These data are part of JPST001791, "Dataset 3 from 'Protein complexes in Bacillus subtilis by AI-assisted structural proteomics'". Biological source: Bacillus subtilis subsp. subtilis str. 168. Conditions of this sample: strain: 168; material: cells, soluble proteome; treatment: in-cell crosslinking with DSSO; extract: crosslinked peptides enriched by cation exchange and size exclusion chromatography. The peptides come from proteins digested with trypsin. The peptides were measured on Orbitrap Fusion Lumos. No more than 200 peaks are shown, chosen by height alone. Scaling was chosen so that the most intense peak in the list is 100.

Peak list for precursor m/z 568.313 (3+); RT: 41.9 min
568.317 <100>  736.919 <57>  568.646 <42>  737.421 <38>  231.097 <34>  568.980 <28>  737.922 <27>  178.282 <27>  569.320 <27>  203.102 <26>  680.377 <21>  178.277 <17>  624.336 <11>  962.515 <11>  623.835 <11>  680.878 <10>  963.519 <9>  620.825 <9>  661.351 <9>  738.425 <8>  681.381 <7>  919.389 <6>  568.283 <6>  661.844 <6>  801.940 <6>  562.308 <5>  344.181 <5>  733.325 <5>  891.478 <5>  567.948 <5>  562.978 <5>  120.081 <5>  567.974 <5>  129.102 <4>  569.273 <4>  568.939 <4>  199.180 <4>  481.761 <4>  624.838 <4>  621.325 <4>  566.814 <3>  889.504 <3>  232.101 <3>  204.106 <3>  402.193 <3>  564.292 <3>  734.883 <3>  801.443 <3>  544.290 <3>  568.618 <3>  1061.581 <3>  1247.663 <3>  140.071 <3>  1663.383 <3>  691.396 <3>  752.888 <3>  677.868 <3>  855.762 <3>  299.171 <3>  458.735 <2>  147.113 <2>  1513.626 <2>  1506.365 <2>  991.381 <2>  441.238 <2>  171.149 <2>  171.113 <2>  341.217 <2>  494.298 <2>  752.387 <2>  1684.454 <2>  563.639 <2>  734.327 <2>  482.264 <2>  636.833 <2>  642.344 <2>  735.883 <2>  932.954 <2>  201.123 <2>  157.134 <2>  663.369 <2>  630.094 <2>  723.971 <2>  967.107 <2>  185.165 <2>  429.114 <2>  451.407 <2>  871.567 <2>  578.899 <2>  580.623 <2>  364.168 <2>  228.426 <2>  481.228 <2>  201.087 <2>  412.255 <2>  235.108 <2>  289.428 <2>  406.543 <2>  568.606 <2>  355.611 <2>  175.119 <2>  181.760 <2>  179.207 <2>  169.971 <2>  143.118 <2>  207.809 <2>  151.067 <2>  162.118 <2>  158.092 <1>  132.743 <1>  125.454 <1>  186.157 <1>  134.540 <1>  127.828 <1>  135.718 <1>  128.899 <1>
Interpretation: TELINAVAEASELSKK (almost certain, 99%)
PTMs: none
Chemical formula: C73H127N19O27
Matched intensity: 42%
Bond coverage: 9 of 15
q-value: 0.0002
Source protein: DNA-binding protein HU 1 (hbs, P08821)
Location: 4-19
Organism: Bacillus subtilis
Residues the ladder does not order: N5-A6, E9-A10, S11-K15
Peak assignments: 129.102 [y1-H2O]; 143.118 [int. AV-CO]; 147.113 [y1]; 171.113 [int. AV]; 201.087 [int. AE]; 201.123 [int. LS]; 203.102 [a2]; 204.106 [a2 13C]; 231.097 [b2]; 232.101 [b2 13C]; 299.171 [int. INA]; 341.217 [int. LIN]; 344.181 [b3]; 412.255 [int. LINA]; 481.761 [y9++]; 482.264 [y9++ 13C]; 562.308 [precursor-H2O+++]; 623.835 [y12++]; 624.336 [b6-H2O]; 642.344 [b6]; 680.377 [y13++]; 680.878 [y13++ 13C]; 681.381 [y13++ 13C2]; 691.396 [y6]; 736.919 [y14++]; 737.421 [y14++ 13C]; 737.922 [y14++ 13C2]; 738.425 [y14++ 13C3]; 801.443 [y15++]; 891.478 [y8]; 962.515 [y9]; 963.519 [y9 13C]; 1061.581 [y10]